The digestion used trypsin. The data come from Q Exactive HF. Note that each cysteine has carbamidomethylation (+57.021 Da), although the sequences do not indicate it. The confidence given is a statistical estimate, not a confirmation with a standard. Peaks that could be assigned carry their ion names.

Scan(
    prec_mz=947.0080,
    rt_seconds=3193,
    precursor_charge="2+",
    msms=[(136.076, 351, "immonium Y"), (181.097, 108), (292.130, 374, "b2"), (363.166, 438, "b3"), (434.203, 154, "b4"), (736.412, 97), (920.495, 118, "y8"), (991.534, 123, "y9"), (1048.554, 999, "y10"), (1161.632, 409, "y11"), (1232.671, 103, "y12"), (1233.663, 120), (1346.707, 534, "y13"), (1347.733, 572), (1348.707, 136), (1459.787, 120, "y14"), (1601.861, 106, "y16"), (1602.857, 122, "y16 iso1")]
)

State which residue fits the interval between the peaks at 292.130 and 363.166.
With a residue mass of 71.037, alanine (A) matches the gap of 71.036.

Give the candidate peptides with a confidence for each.
- YQAAINALGANATFAQIR [0.90]